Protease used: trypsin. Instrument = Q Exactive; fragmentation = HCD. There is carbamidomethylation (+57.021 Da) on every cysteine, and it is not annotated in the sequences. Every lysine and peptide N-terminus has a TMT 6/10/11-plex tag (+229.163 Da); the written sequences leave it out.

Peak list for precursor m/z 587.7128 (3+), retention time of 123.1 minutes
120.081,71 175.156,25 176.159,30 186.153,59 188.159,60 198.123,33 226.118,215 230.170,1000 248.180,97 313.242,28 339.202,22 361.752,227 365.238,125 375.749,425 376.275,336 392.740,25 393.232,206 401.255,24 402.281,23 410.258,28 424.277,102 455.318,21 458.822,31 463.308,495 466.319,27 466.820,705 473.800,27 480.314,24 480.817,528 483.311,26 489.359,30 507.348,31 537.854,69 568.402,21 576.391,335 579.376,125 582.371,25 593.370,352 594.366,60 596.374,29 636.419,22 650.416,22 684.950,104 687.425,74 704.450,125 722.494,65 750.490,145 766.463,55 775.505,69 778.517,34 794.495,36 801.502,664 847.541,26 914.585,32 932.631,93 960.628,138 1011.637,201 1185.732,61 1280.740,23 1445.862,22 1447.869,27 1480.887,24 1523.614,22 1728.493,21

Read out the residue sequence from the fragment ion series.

The neutral mass is 1760.117 Da for the 3+ precursor at m/z 587.7128.

y ladder (C-terminus first), start = water + proton (19.018):
y1 376.275: +357.257 = K(+229.16)
y2 463.308: +87.033 = S
y3 576.391: +113.083 = L/I
y4 704.450: +128.059 = Q
y5 801.502: +97.052 = P
y6 914.585: +113.083 = L/I
y7 1011.637: +97.052 = P
Between the last y ion and the whole peptide (MH+): 749.49 = a mass that would fit K(+229.16) + Y, after taking off the terminal +229.16

Series: b; read from: N-terminus; start: a proton (1.007):
b1 393.232: +392.225 = Y with the terminal +229.16
b2 750.490: +357.258 = K(+229.16)
b3 847.541: +97.051 = P
b4 960.628: +113.087 = L/I
b6 1185.732: +225.104 = a mass that would fit P + Q
What is left from the last b ion to MH+ less water: 557.38 = residues left unassigned

Matched to YKPLPQISK, 1760.117 Da calc. The ladders do not distinguish L from I.

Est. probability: 99%
Identified fragments: int(PQ-CO) = 198.12; int(PQ) = 226.12; intact tag = 230.17; int(LPQ) = 339.20; a1 = 365.24; b2^2 = 375.75; y1 = 376.28; y5-NH3^2 = 392.74; b1 = 393.23; y5^2 = 401.26; b3^2 = 424.28; int(KP) = 455.32; y2 = 463.31; b4^2 = 480.82; int(KPL) = 568.40; y3 = 576.39; b6^2 = 593.37; y8^2 = 684.95; y4-NH3 = 687.43; y4 = 704.45; a2 = 722.49; b2 = 750.49; y5 = 801.50; b3 = 847.54; y6 = 914.59; a4 = 932.63; b4 = 960.63; y7 = 1011.64; b6 = 1185.73